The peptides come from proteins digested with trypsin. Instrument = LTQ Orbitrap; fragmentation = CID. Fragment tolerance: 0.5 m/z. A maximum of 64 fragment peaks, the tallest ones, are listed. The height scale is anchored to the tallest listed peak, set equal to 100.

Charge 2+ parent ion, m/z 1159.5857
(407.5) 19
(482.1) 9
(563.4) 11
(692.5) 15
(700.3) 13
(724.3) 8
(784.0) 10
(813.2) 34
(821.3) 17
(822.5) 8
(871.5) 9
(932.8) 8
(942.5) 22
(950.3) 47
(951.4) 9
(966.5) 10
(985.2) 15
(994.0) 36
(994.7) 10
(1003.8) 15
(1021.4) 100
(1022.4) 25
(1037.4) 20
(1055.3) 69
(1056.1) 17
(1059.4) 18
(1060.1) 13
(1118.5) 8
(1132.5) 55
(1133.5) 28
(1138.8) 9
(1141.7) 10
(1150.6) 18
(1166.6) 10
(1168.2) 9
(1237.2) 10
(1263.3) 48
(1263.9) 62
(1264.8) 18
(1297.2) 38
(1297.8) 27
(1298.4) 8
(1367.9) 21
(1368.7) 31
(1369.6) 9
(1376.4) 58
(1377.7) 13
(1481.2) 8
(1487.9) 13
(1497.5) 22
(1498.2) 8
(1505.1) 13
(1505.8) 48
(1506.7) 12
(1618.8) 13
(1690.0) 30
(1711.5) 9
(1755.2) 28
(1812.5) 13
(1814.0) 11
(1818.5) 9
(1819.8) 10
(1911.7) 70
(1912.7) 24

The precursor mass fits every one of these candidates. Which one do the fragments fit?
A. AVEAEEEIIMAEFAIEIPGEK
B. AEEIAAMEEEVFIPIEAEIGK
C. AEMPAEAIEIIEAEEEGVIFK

The peptide is AEMPAEAIEIIEAEEEGVIFK (C). b and y ions that find a matching peak: 6 for A, 2 for B and 25 for C.

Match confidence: almost certain, 99%
Identified fragments: 482.1 [b5-H2O]; 563.4 [y5]; 700.3 [b7]; 813.2 [b8]; 821.3 [y7]; 942.5 [b9]; 950.3 [y8]; 951.4 [y8 isotope]; 994.0 [y18(2+)]; 1021.4 [y9]; 1022.4 [y9 isotope]; 1037.4 [b10-H2O]; 1055.3 [b10]; 1059.4 [y19(2+)]; 1263.3 [y11]; 1368.7 [b13]; 1369.6 [b13 isotope]; 1376.4 [y12]; 1497.5 [b14]; 1505.8 [y13]; 1506.7 [y13 isotope]; 1618.8 [y14]; 1690.0 [y15]; 1812.5 [b17]; 1911.7 [b18]; 1912.7 [b18 isotope]